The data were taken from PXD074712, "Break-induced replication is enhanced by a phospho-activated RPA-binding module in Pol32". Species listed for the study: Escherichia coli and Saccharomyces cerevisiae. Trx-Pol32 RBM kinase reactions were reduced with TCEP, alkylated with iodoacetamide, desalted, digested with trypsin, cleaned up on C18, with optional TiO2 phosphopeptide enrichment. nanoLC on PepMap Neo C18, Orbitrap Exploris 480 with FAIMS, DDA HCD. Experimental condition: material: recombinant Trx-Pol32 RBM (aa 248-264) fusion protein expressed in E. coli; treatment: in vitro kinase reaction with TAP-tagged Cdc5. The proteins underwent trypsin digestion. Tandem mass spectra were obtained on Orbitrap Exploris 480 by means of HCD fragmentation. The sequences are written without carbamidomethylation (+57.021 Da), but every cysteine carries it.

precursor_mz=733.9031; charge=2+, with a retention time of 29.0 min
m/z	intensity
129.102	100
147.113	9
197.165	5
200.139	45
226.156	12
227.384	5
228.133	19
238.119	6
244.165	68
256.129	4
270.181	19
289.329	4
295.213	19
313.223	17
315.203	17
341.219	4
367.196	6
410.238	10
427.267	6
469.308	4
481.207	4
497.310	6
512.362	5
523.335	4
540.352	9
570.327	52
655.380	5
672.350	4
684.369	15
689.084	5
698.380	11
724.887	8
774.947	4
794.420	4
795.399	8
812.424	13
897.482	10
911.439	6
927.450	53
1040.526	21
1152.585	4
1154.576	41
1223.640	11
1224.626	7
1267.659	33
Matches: {"AKLNIDQNPGTAPK": "99%"}
Modified residues: none | Backbone bonds with an ion: 11 of 13 | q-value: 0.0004 | Organism: Escherichia coli
Fragment assignments:
- y1-H2O, 129.102
- y1, 147.113
- b2, 200.139
- y2-H2O, 226.156
- int(LN), 228.133
- int(PGT-H2O), 238.119
- y2, 244.165
- int(PGT), 256.129
- b3-H2O, 295.213
- b3, 313.223
- y3, 315.203
- int(LNI), 341.219
- b4-NH3, 410.238
- b4, 427.267
- b5, 540.352
- y6, 570.327
- b6, 655.380
- y7, 684.369
- y13++, 698.380
- prec-H2O++, 724.887
- y8-H2O, 794.420
- y8-NH3, 795.399
- y8, 812.424
- b8, 897.482
- y9, 927.450
- y10, 1040.526
- b11, 1152.585
- y11, 1154.576
- b12, 1223.640
- y12, 1267.659